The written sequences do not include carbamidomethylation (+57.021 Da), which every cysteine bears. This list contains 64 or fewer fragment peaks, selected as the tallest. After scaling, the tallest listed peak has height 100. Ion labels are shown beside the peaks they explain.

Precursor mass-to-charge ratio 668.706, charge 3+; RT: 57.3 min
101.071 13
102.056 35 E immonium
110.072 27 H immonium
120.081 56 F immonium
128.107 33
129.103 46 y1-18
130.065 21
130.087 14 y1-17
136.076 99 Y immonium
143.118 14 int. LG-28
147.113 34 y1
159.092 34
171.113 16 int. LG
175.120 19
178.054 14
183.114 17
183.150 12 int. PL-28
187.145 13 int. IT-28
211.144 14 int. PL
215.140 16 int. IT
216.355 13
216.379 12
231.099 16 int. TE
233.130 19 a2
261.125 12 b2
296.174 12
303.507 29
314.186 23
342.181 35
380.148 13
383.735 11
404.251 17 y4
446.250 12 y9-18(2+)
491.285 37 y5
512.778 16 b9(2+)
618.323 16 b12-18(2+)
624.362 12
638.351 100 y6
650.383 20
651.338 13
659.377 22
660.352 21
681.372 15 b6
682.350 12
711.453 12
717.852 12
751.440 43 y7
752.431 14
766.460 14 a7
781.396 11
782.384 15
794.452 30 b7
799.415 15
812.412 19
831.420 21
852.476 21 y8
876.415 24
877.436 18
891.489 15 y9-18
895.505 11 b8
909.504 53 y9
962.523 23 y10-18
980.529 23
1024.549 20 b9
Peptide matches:
* YPLHLGITEAGTLFSGTVK | 90%
Formula: C93H146N22O27 | Explained intensity: 60% | Source protein: 4-hydroxy-3-methylbut-2-en-1-yl diphosphate synthase (flavodoxin) (ispG, A0ABT6TG76) | Protein positions: 196-214 | Order not fixed by the main ion series: Y1-P2, L3-G6, G16-V18

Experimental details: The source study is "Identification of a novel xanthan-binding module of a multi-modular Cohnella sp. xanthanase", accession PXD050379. The sample was taken from Cohnella sp. Experimental condition: strain: 56 VKM B-36720; genome: JAZDQE000000000; material: culture supernatant (secretome); extract: in-gel tryptic digest. Digestion was done with trypsin. How were the spectra acquired? On Q Exactive HF, using HCD.